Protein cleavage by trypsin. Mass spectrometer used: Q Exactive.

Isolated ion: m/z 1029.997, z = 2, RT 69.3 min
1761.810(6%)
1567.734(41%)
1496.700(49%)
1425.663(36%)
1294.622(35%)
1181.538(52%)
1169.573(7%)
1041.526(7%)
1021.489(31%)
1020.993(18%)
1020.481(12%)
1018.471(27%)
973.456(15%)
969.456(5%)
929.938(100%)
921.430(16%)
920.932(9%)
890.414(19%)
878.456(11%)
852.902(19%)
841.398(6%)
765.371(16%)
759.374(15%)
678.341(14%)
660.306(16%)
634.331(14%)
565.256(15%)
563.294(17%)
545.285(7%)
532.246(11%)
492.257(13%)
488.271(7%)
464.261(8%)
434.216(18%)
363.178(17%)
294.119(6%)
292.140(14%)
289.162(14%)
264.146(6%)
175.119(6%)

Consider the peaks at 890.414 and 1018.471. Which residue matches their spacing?
They sit 128.057 apart, and that matches glutamine (Q) (residue mass 128.059).

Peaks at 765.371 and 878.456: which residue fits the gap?
The residue mass of leucine or isoleucine (L/I) is 113.084, which matches the gap of 113.085.

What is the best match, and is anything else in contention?
1. LSPGHAAMLYQMVQNEGGR [0.99]

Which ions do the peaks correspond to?
m/z 929.938: y17^2
m/z 1181.538: y10
m/z 1496.700: y13
m/z 1567.734: y14
m/z 1425.663: y12
m/z 1294.622: y11
m/z 1021.489: p-NH3^2
m/z 1018.471: y9
m/z 890.414: y8
m/z 852.902: y15^2
m/z 1020.993: p-H2O^2
m/z 434.216: int(PGHAA)
m/z 563.294: b6
m/z 363.178: int(PGHA)
m/z 921.430: y17-NH3^2
m/z 660.306: y6
m/z 765.371: b8
m/z 973.456: y18^2
m/z 759.374: y7
m/z 565.256: int(PGHAAM)
m/z 292.140: int(PGH)
m/z 289.162: y3
m/z 634.331: b7
m/z 492.257: b5
m/z 878.456: b9
m/z 532.246: y5
m/z 920.932: y17-H2O^2
m/z 464.261: a5
m/z 1169.573: b11
m/z 1041.526: b10
m/z 545.285: b6-H2O
m/z 175.119: y1
m/z 1761.810: y16

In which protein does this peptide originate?
L,D-transpeptidase (F7D13_09085, A0ABX6EHB9, Methylocystis rosea), residues 113 to 131 (other genes whose proteins hold it: 1).

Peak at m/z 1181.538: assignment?
Identity of m/z 1181.538: y10 - the last 10 residues (YQMVQNEGGR), charge 1+.